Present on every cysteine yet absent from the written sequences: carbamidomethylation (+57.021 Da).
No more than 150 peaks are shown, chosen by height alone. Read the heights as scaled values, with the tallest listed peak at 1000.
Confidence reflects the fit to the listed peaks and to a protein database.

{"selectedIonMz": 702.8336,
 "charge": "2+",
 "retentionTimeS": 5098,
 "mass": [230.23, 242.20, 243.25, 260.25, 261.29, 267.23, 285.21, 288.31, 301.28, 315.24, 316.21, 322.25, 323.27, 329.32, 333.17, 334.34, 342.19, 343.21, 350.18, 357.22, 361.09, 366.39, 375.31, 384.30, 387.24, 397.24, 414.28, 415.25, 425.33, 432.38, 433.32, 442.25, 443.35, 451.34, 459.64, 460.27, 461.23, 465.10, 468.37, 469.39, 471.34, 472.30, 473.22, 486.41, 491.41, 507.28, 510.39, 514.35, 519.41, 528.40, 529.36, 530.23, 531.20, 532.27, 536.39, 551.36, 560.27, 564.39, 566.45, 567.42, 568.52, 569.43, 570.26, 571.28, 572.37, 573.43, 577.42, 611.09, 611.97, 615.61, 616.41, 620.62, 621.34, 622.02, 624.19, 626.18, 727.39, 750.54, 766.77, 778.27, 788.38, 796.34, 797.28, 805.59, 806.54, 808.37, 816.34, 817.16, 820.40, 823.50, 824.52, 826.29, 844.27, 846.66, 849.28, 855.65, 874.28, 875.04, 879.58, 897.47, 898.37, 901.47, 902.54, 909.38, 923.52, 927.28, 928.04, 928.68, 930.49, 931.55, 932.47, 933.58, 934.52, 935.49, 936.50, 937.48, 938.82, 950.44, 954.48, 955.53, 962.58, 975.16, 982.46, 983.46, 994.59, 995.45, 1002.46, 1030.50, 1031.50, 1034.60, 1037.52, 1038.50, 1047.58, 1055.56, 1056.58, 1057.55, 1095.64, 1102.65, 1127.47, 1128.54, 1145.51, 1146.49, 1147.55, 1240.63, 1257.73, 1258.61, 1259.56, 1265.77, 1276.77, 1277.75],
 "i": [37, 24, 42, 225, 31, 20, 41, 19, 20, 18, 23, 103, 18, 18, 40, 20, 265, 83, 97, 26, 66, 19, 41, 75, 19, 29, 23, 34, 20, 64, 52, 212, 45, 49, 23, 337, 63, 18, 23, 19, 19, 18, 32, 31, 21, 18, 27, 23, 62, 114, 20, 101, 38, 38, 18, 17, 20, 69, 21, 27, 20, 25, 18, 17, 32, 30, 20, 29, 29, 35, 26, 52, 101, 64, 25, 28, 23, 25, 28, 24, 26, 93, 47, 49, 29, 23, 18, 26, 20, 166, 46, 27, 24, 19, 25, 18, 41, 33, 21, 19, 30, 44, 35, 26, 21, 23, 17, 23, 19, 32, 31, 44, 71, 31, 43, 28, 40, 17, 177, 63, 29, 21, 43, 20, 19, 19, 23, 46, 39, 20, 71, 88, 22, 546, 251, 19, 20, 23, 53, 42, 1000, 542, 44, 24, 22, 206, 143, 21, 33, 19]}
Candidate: YWTMYREDLK [99%]
Modified residues: none; Chemical formula: C65H93N15O18S; Calculated mass: 1403.6544 Da; Error: -1.2 ppm; Share of listed intensity explained: 51%; Backbone bonds with an ion: 8 of 9; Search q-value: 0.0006; From protein: Peptide ABC transporter substrate-binding protein (B9G79_16565, A0A1Z3NDN3); Location: 343-352; Precursor neutral mass: 1403.653 Da
Assignments:
242.20 y2-H2O
243.25 y2-NH3
260.25 y2
322.25 a2
350.18 b2
357.22 y3-H2O
375.31 y3
442.25 b6-H2O^2
528.40 y8^2
621.34 y9^2
727.39 b5-H2O
823.50 y6
824.52 y6 13C
901.47 b6
936.50 y7-H2O
954.48 y7
955.53 y7 13C
1030.50 b7
1037.52 y8-H2O
1038.50 y8-NH3
1055.56 y8
1056.58 y8 13C
1127.47 b8-H2O
1145.51 b8
1146.49 b8 13C
1240.63 b9-H2O
1258.61 b9
1259.56 b9 13C

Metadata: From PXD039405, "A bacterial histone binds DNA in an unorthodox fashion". The sample: organism: Bdellovibrio bacteriovorus; material: cells; extract: sucrose gradient top fraction (soluble cytosolic proteins); method: LTQ Orbitrap Velos, CID, 120 min stepped gradient. enzyme=trypsin. The method of fragmentation was CID. The fragment scans are low resolution (about ±0.5 m/z).